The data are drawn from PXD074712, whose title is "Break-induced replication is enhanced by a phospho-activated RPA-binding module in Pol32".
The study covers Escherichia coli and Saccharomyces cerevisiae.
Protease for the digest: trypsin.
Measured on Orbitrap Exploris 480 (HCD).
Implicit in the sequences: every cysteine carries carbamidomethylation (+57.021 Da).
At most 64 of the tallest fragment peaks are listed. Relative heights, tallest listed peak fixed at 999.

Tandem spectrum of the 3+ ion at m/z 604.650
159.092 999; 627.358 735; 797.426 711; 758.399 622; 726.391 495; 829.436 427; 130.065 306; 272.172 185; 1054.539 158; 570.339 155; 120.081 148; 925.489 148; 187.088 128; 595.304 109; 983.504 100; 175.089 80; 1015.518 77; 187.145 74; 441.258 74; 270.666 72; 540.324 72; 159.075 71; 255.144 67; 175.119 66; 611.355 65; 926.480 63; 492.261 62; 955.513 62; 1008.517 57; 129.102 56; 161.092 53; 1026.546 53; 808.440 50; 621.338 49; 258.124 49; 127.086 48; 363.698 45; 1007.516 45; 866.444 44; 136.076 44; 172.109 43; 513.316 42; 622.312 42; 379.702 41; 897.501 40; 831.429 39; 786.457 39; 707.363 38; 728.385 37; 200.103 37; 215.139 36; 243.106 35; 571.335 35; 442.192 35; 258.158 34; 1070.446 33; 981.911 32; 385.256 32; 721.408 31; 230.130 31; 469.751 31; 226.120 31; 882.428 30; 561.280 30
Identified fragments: immonium W 159.092, y6 627.358, b8 797.426, y7 758.399, b7 726.391, y8 829.436, y2 272.172, b10 1054.539, y5 570.339, b9 983.504, y9 1015.518, b4 441.258, b5 2+ 270.666, b5 540.324, y2-NH3 255.144, y1 175.119, b9 2+ 492.261, a9 955.513, a10 1026.546, AW internal 258.124, b7 2+ 363.698, y4 513.316, y7 2+ 379.702, y3 385.256, AW-CO internal 230.130
Best candidate: RANVVADAWAMGGQIPR
Est. probability: 99%
Modifications: none; Formula: C78H126N26O22S; Backbone bonds with an ion: 12 of 16; Source protein: Putative lipoprotein YfiB (yfiB, P07021); Precursor neutral mass: 1810.928 Da; Residues whose order the peaks leave open: R1-V4, A6-D7